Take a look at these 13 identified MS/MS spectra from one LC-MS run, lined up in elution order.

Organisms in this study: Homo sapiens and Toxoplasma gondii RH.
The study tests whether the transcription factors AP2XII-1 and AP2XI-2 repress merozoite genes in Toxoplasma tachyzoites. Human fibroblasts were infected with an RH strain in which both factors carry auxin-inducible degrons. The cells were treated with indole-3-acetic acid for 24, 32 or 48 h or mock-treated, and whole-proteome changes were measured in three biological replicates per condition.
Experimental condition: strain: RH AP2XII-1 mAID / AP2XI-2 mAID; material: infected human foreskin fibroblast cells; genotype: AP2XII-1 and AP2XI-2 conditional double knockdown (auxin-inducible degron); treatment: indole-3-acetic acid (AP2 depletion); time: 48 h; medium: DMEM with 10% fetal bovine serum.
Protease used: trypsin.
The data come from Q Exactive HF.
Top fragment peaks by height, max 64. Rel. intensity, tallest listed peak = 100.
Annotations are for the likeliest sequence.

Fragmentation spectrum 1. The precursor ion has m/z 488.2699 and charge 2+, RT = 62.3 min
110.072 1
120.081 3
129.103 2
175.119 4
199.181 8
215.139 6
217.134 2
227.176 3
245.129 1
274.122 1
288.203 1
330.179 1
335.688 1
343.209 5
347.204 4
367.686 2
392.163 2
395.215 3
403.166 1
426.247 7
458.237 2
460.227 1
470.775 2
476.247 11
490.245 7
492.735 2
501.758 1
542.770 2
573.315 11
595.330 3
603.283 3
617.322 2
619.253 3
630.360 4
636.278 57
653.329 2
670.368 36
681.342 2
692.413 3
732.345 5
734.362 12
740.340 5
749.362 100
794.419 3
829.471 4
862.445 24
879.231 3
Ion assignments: y1 +R = 175.119; y3 +AT = 347.204; y4 +E = 476.247; y5 +C(cam) = 636.278; y6 +L = 749.362; y7 +L = 862.445; b2 +LL = 227.176; y3-NH3 = 330.179; y4-H2O = 458.237; y5-NH3 = 619.253; a2 = 199.181; internal LC(cam) = 274.122; internal LC(cam)E = 403.166
ID: LLLC(cam)EATR [0.99]

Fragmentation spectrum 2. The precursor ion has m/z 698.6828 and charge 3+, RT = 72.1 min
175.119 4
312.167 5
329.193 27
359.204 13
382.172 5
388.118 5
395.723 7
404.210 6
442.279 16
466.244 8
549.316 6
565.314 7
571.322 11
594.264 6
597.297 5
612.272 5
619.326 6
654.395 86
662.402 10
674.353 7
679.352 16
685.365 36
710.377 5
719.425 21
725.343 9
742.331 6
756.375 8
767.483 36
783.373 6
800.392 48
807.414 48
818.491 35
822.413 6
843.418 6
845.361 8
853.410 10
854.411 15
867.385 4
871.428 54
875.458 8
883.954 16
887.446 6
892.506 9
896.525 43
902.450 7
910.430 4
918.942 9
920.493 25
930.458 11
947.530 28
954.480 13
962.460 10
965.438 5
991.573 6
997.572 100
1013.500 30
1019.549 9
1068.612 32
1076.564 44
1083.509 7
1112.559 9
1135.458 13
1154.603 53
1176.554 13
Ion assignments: y1 +R = 175.119; y3 +PG = 329.193; y4 +L = 442.279; y5 +E = 571.322; y6 +N = 685.365; y7 +D = 800.392; y8 +A = 871.428; b5 = 549.316; b6 +L = 662.402; b7 +G = 719.425; b8 +V = 818.491; b9 +E = 947.530; y3-NH3 = 312.167; y7-NH3 = 783.373; y8-NH3 = 854.411; y10-CH4SO = 1083.509
ID: ILQHGLGVEEM(ox)ADNELPGR [0.99]
Probably co-isolated: RPPDVNQLVM(ox)SSHTEELK, 3+, precursor 699.36. Ions: b4 = 466.244; b5 = 565.314; b6 = 679.352; b7 = 807.414; y7 = 843.418; b8 = 920.493; y8 = 930.458; y10 = 1176.554

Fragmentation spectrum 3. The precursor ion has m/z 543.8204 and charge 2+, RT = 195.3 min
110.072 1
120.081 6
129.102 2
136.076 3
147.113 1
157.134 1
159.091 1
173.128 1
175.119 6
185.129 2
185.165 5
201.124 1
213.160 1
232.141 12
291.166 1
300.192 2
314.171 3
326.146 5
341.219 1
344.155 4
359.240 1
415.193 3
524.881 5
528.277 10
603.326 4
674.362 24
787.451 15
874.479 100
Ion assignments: y1 +R = 175.119; y4 +WLE = 603.326; y5 +A = 674.362; y6 +L = 787.451; y7 +S = 874.479; b2 +LV = 213.160; b3 +S = 300.192; a2 = 185.165; internal LA-CO = 157.134; internal SL-CO = 173.128; internal LA = 185.129; internal SL = 201.124; imm(W) = 159.091
ID: LVSLAWLER [0.99]

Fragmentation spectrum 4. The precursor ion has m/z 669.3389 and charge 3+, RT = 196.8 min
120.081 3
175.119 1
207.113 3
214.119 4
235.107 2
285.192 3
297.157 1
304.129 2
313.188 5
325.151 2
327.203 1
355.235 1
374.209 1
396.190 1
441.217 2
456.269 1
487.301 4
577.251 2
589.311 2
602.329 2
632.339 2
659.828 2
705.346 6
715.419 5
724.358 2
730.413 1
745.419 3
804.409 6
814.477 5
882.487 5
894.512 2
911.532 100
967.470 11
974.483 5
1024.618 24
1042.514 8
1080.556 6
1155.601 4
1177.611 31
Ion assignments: y5 = 577.251; y6 +K = 705.346; y7 +V = 804.409; y8 +Y = 967.470; y9 +I = 1080.556; y10 +P = 1177.611; y10 2+ = 589.311; b2 +FS = 235.107; b3-H2O = 304.129; a2 = 207.113; internal PIY = 374.209; internal PIYVKE = 730.413; imm(F) = 120.081
ID: FSSFVNFPIYVKEEDGK [0.90]
Probably co-isolated: AAAVLPVLDLAQR, 2+, precursor 668.90. Ions: y1 = 175.119; b3 = 214.119; b4 = 313.188; y4 = 487.301; y5 = 602.329; y7 = 814.477; y8 = 911.532; y9 = 1024.618

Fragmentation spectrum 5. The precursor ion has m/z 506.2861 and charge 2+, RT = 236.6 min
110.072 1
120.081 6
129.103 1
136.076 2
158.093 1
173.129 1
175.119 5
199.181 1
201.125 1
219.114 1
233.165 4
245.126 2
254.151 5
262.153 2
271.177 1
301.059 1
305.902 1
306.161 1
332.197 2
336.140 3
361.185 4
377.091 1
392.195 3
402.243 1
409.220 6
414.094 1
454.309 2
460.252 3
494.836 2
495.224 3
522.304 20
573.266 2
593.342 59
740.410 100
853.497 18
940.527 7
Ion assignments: y1 +R = 175.119; y2 +S = 262.153; y3 +F = 409.220; y4 +L = 522.304; y5 +A = 593.342; y6 +F = 740.410; y7 +L = 853.497; y8 +S = 940.527; y1-NH3 = 158.093; y2-NH3 = 245.126; y3-NH3 = 392.195; b3-H2O = 254.151; internal SL-CO = 173.129; internal SL = 201.125; internal FA = 219.114; internal LFA = 332.197; imm(F) = 120.081
ID: ASLFALFSR [0.99]

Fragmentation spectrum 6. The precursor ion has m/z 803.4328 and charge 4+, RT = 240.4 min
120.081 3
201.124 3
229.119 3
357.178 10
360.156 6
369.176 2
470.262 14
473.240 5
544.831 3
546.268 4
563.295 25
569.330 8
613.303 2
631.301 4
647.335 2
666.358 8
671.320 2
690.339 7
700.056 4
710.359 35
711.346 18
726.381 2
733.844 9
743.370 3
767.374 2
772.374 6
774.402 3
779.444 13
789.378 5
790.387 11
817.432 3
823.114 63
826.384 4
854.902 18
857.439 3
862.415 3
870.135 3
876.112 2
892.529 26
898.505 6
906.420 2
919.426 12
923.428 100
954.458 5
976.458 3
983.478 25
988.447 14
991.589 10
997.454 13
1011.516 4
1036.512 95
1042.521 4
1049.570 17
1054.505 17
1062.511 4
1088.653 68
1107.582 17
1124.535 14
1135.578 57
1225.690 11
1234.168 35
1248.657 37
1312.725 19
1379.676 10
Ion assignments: y5 = 666.358; y6 +L = 779.444; y7 +I = 892.529; y8 +V = 991.589; y9 +P = 1088.653; y9 2+ = 544.831; y10 +H = 1225.690; y11 +S = 1312.725; y19 2+ = 1107.582; y22 2+ +PGV = 1234.168; y22 3+ = 823.114; b4 = 473.240; b15 2+ = 772.374; b7-H2O = 726.381; internal PFD = 360.156; internal PGVD = 369.176; imm(F) = 120.081
ID: LPFDLGTPGVDSSEKLEISHPVILYQTVR [0.90]
Probably co-isolated: DLQLVLPDYFPER, 2+, precursor 802.92. Ions: b2 = 229.119; b3 = 357.178; b4 = 470.262; b5 = 569.330; y5 = 711.346; y7 = 923.428; y8 = 1036.512; y9 = 1135.578; y10 = 1248.657

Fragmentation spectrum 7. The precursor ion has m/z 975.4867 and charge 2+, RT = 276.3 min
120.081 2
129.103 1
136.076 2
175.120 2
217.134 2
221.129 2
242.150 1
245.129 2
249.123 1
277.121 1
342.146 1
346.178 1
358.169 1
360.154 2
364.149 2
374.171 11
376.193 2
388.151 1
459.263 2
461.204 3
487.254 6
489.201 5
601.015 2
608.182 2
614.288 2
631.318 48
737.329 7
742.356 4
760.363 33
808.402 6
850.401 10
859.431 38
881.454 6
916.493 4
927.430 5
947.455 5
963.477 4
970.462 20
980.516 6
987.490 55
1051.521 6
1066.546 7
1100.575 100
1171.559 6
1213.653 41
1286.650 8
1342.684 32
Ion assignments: y1 +R = 175.120; y3 +SN = 376.193; y6 +PSA = 631.318; y7 +E = 760.363; y8 +V = 859.431; y9 +Q = 987.490; y10 +L = 1100.575; y11 +I = 1213.653; y12 +E = 1342.684; b2 +TF = 249.123; b3 +D = 364.149; b4 +P = 461.204; b7 +FEI = 850.401; b8 +L = 963.477; y6-NH3 = 614.288; y7-H2O = 742.356; y9-NH3 = 970.462; a2 = 221.129; internal PF-CO = 217.134; internal LQ = 242.150; internal PF = 245.129; internal FE = 277.121; internal FDP = 360.154; internal PFE = 374.171; internal PFEI = 487.254; internal DPFE = 489.201; imm(F) = 120.081
ID: TFDPFEILQVEPSASNR [0.99]

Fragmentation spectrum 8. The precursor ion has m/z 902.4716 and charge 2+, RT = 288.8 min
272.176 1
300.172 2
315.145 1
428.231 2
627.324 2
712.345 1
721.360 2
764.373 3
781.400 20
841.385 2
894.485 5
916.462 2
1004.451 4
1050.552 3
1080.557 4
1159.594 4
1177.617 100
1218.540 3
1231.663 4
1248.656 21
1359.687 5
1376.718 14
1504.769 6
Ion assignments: y7 = 781.400; y8 +L = 894.485; y9 +W = 1080.557; y10 +P = 1177.617; y11 +A = 1248.656; y12 +Q = 1376.718; y13 +Q = 1504.769; b2 +IW = 300.172; b3 +Q = 428.231; b5 +QA = 627.324; y7-NH3 = 764.373; y10-H2O = 1159.594; y12-NH3 = 1359.687; a2 = 272.176; internal WQ = 315.145
ID: IWQQAPWLPFGFGTR [0.99]

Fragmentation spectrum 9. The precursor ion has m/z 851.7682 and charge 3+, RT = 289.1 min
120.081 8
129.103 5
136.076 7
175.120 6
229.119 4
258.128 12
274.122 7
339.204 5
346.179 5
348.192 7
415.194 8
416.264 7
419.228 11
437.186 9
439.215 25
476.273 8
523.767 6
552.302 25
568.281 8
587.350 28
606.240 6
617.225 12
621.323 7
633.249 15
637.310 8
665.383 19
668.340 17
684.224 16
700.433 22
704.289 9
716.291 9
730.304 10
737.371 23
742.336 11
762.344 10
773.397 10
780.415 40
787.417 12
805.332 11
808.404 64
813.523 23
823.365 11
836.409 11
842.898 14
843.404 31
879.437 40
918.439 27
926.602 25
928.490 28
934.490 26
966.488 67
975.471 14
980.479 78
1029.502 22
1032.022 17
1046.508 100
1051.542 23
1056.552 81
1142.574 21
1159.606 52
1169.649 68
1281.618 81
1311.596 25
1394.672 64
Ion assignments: y3 +YEK = 439.215; y4 +I = 552.302; y5 +I = 665.383; y6 +D = 780.415; y7 +W = 966.488; y10 +DAE = 1281.618; y11 +I = 1394.672; b8 = 975.471; b9 +A = 1046.508; b9 2+ = 523.767; b10 +I = 1159.606; y1-H2O = 129.103; b9-NH3 = 1029.502; b10-NH3 = 1142.574; internal WDI = 415.194; internal PDEYQ = 633.249; internal PDEYQA = 704.289; imm(Y) = 136.076
ID: LKTPDEYQAIIDAEWDIIYEK [0.90]
Probably co-isolated: LC(cam)YVALDFEQEMATAASSSSLEK, 3+, precursor 850.73. Ions: b2 = 274.122; b3 = 437.186; y4 = 476.273; y8 = 808.404; y9 = 879.437; y10 = 980.479; y13 = 1311.596

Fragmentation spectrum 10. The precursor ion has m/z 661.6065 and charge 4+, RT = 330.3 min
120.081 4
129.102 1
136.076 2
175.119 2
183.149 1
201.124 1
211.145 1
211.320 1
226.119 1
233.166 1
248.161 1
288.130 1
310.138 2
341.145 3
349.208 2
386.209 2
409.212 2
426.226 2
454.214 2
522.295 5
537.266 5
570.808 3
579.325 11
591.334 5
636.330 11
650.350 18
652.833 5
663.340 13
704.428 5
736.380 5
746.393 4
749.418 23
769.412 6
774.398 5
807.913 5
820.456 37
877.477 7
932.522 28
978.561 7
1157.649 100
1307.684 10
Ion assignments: y2 +TK = 248.161; y3 +T = 349.208; y5 +EL = 591.334; y6 +L = 704.428; y8 +DI = 932.522; y10 +PQ = 1157.649; y10 2+ = 579.325; y11 2+ +M(ox) = 652.833; b2 +LP = 211.145; b5 +PDV = 522.295; b6 +Q = 650.350; b7 +V = 749.418; b8 +A = 820.456; y1-H2O = 129.102; y10-NH3 2+ = 570.808; a2 = 183.149; internal PQ = 226.119; internal PPD = 310.138; internal PQD = 341.145; internal PPDVQ = 537.266; internal PPDVQV = 636.330; imm(F) = 120.081
ID: LPPDVQVALFSATM(ox)PQDILELTTK [0.99]

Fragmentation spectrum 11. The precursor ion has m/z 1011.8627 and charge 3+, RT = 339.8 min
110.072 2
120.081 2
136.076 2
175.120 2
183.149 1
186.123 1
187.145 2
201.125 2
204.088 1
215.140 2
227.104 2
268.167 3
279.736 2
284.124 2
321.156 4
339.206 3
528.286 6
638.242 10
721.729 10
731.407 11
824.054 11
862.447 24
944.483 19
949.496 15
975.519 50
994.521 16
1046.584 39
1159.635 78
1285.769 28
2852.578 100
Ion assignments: y1 +R = 175.120; y6 = 731.407; y7 +M = 862.447; y8 +L = 975.519; y9 +A = 1046.584; y10 +L = 1159.635; b2 +TI = 215.140; b10 = 949.496; b20 2+ = 994.521; b3-H2O = 268.167; b4-H2O = 339.206; a2 = 187.145; internal PE = 227.104; internal PEG = 284.124; imm(H) = 110.072
ID: TIAAEAALHAIGEEDPEGVLALMVDDVKR [0.90]

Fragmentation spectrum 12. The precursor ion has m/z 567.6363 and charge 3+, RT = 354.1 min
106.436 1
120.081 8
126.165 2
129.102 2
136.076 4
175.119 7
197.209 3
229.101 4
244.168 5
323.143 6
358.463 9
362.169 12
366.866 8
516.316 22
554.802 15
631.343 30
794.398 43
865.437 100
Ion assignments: y1 +R = 175.119; y4 +VLE = 516.316; y5 +D = 631.343; y6 +Y = 794.398; y7 +A = 865.437; internal FVD = 362.169; imm(F) = 120.081; imm(Y) = 136.076
ID: ITFVDFIAYDVLER [0.90]

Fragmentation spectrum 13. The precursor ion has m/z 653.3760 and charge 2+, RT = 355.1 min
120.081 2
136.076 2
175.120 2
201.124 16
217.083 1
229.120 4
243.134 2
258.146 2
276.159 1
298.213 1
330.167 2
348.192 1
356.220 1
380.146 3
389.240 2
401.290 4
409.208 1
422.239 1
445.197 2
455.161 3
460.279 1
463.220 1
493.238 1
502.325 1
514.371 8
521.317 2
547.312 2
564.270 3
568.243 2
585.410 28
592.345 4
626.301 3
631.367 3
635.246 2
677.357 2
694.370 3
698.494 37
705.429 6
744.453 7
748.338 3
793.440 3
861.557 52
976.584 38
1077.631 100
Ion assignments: y1 +R = 175.120; y3 +LL = 401.290; y4 +L = 514.371; y5 +A = 585.410; y6 +L = 698.494; y7 +Y = 861.557; y8 +D = 976.584; y9 +T = 1077.631; b2 +DI = 229.120; b3 +T = 330.167; b4 +D = 445.197; a2 = 201.124; internal TD = 217.083; internal LAL = 298.213; internal YLA = 348.192; internal TDY = 380.146; internal DYLA = 463.220; imm(Y) = 136.076
ID: DITDYLALLLR [0.99]